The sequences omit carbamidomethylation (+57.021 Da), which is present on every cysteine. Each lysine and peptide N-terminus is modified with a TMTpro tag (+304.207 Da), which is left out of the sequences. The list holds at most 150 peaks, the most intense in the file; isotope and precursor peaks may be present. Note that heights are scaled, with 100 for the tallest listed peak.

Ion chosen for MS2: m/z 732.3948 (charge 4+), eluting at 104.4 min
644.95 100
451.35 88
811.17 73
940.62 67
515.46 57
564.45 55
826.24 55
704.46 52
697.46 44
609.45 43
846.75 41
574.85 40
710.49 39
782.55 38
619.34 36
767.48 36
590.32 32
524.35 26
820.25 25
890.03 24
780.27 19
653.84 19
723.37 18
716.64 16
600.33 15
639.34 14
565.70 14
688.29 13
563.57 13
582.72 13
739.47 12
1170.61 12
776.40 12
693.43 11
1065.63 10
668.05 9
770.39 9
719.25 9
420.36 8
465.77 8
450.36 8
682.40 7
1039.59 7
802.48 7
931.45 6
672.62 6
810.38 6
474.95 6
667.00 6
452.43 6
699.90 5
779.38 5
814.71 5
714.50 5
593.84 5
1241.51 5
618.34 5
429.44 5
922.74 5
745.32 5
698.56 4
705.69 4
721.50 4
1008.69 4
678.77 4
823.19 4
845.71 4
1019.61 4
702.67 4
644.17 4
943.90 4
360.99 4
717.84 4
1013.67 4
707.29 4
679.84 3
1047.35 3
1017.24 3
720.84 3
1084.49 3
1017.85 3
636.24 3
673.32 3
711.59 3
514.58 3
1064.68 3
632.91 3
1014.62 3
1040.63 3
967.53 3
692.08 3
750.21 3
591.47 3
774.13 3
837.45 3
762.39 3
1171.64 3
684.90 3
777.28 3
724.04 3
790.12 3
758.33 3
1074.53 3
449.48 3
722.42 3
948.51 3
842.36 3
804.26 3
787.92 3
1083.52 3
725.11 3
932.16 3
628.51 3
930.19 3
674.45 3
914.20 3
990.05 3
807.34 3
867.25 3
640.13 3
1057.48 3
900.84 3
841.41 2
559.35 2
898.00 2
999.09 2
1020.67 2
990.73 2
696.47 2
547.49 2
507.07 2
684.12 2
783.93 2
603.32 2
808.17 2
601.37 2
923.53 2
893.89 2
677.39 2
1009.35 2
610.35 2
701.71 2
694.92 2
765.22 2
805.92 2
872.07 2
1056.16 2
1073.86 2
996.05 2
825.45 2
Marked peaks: y1 +K at 451.35, y2 +L at 564.45, y3 +E at 693.43, y4 +S at 780.27, y7 +ATL at 1065.63, y10(2+) +LEE at 719.25, y11(2+) +P at 767.48, y12(2+) +S at 811.17, y13(2+) +A at 846.75, y14(2+) +S at 890.03, y15(2+) +T at 940.62, b3 +GEV at 590.32, b6 +PCT at 948.51, b11(2+) at 697.46, b11-H2O(2+) at 688.29, b7(2+) or y7-H2O(2+) at 524.35, y1 iso1 at 452.43, b3 iso1 at 591.47
Candidate: GEVPCTVTSASPLEEATLSELK
ID confidence: very strong
Chemical formula: C114[13C]14H214N26[15N]4O44S | Calculated mass: 2925.5502 Da | Backbone bonds with an ion: 13 of 21 | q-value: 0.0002 | Source protein: ATP synthase peripheral stalk subunit OSCP, mitochondrial (ATP5PO, P48047) | Position in protein: 137-158 | Stretches of unproven order: G1-V3, P4-T6, L13-E15, A16-L18

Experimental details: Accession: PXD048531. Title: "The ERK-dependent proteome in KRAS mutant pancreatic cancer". Organism: Homo sapiens. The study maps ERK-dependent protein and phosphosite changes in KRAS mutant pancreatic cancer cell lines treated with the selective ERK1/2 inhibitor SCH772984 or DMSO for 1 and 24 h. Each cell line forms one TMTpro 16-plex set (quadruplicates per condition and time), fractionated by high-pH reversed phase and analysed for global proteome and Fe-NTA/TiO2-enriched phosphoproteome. Experimental condition: material: cultured cells; health: pancreatic ductal adenocarcinoma (KRAS mutant); extract: total peptides (global proteome); multiplexed conditions: SCH772984 1 uM vs vehicle (DMSO), 1 h and 24 h; fraction: 16. Proteolytic enzyme: trypsin. Recorded with CID fragmentation (instrument: Orbitrap Fusion Lumos). Fragment masses are of low resolution, good to about 0.5 m/z.